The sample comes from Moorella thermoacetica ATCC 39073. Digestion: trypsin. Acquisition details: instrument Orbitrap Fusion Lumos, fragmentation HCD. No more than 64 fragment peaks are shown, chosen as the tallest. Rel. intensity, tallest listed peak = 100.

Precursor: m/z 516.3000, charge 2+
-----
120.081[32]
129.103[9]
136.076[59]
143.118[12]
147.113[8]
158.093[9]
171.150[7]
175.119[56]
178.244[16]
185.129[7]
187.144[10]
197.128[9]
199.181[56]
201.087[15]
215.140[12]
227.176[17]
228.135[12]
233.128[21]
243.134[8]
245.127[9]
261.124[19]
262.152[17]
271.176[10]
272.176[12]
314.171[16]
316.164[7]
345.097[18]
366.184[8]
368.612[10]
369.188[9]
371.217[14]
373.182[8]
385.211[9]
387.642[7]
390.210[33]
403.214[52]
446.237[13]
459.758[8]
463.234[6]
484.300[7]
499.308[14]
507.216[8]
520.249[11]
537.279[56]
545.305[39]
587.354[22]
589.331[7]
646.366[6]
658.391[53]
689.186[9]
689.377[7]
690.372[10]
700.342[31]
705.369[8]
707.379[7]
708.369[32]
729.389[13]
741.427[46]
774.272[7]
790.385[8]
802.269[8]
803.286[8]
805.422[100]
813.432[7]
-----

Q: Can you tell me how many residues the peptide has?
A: The peptide has 9 residues.

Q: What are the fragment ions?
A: 175.119 = y(1) +R, 446.237 = y(4) +EAA, 545.305 = y(5) +V, 708.369 = y(6) +Y, 805.422 = y(7) +P, 403.214 = y(7)^2+, 459.758 = y(8)^2+ +L, 227.176 = b(2) +LL, 158.093 = y(1)-NH3, 199.181 = a(2), 136.076 = imm. Y

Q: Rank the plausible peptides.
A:
  LLPYVEAAR [very high, 99%]

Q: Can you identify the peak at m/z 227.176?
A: Peak at m/z 227.176, assigned b(2): the first 2 residues (LL), charge 1+.

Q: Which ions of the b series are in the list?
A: b2.

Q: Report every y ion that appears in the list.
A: y1, y4, y5, y6, y7 and y8.